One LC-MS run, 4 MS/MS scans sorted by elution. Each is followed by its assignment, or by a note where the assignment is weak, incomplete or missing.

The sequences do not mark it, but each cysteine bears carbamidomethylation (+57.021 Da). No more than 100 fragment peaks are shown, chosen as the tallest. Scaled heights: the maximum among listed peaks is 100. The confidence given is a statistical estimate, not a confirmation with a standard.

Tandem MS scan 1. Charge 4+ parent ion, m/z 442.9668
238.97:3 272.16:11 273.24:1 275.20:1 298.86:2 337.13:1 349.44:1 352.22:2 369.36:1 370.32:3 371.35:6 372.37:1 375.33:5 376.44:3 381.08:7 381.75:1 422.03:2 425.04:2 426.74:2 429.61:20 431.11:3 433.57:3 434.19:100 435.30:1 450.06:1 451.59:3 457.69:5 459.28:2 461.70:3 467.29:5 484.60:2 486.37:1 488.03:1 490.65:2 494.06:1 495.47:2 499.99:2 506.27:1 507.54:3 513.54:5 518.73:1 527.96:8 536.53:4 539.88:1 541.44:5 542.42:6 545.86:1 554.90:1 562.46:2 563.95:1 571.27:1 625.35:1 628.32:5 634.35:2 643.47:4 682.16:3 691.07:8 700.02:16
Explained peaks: nothing assigned
Best candidate: no peptide assigned

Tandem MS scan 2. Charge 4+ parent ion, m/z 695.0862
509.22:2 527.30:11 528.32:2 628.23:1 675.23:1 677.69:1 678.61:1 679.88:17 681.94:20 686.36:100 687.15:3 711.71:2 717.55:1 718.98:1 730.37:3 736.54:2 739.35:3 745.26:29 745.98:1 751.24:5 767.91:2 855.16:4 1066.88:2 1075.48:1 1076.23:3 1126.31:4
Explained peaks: nothing assigned
Best candidate: unassigned

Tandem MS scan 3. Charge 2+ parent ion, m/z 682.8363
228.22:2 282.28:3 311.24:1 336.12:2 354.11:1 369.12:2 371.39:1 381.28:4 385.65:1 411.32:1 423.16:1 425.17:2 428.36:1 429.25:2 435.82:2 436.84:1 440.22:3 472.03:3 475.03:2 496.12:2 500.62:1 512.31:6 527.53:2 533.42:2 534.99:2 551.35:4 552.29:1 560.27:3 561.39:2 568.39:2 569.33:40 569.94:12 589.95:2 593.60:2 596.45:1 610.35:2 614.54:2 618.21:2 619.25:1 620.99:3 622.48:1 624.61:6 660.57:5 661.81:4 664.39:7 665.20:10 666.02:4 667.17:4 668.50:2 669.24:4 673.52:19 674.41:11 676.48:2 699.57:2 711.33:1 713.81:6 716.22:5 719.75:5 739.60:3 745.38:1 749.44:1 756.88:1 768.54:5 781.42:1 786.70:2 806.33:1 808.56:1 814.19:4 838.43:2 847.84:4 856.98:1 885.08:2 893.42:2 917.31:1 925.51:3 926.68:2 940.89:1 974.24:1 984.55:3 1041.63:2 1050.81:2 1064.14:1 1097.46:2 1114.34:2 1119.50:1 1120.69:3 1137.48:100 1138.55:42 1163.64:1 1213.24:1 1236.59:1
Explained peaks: 381.28 = y3 +SFK, 551.35 = y5 +GI, 838.43 = y8 +GDD, 925.51 = y9 +S, 1137.48 = y11 +PD, 569.33 = y11^2, 228.22 = b2 +VK, 440.22 = b4 +PD, 814.19 = b8, 984.55 = b10 +GI, 673.52 = parent-H2O^2, 552.29 = y5 13C, 926.68 = y9 13C, 1138.55 = y11 13C
Best candidate: VKPDSGDDGISFK (confident)
PTMs: none; Formula: C59H93N15O22; Explained intensity: 54%; Backbone bonds with an ion: 5 of 12; Residues whose order the peaks leave open: V1-K2, P3-D4, G6-D8, G9-I10, S11-K13

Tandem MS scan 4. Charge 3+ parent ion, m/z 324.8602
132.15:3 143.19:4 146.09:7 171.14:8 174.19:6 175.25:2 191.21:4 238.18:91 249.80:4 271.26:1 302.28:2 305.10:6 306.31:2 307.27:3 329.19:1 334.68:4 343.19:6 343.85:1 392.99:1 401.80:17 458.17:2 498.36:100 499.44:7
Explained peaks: nothing assigned
Best candidate: not identified

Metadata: This one is from Arabidopsis thaliana. Recombinant protein incubated with ATP, separated by SDS-PAGE, in-gel tryptic digestion, LC-MS/MS on an LTQ Orbitrap. Conditions of this sample: material: recombinant phototropin2 protein. The proteins were cleaved with trypsin. MS instrument: LTQ Orbitrap | fragmentation: CID. Fragment masses are of low resolution, good to about 0.5 m/z.